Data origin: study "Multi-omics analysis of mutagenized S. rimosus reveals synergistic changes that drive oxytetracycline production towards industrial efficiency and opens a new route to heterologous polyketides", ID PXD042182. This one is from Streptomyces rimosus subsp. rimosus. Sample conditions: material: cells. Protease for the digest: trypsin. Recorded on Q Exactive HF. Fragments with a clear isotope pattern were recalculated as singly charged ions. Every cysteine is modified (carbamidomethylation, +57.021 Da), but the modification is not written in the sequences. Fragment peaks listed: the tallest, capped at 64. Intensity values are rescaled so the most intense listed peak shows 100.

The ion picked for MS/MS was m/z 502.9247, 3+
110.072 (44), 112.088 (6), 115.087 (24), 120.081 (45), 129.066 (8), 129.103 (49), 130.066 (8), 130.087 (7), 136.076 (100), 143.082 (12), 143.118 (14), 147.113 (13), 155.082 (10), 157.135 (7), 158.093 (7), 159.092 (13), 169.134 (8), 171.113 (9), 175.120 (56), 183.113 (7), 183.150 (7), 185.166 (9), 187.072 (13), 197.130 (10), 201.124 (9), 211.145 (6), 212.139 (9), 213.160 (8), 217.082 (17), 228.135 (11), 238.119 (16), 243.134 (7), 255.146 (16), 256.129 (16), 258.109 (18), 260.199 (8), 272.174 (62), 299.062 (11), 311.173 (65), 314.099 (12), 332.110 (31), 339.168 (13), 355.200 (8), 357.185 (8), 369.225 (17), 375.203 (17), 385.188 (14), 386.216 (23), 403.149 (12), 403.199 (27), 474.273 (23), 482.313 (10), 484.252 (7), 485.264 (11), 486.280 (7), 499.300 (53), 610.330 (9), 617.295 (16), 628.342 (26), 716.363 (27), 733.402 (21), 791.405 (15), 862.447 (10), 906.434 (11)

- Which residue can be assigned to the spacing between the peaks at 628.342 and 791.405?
  Here the gap is 163.063, a match for tyrosine (Y) with its residue mass of 163.063.

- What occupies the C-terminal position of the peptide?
  Arginine, i.e. R.

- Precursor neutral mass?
  Subtract 1.00728 from the m/z and multiply the result by 3: 1505.752 Da.

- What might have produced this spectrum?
  VPGTFVDYELNPR
How sure: 99%

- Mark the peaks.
  136.08 (imm(Y)), 272.17 (y2+), 175.12 (y1+), 499.30 (y4+), 120.08 (imm(F)), 403.20 (int(PGTF)), 716.36 (b7+), 628.34 (y5+), 386.22 (y3+), 255.15 (y2-NH3+), 256.13 (int(PGT)), 238.12 (int(PGT-H2O)), 617.30 (int(PGTFVD)), 791.41 (y6+), 906.43 (y7+), 228.14 (int(LN)), 155.08 (int(PG)), 197.13 (b2+), 610.33 (y5-H2O+), 355.20 (b4+), 169.13 (a2+), 484.25 (b5-H2O+), 243.13 (int(EL)), 158.09 (y1-NH3+), 112.09 (imm(R-NH3))

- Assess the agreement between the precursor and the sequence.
  theoretical_mz=502.9244; error=+0.5 ppm.

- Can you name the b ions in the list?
  b2, b4 and b7.

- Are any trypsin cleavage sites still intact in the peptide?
  Count: 0.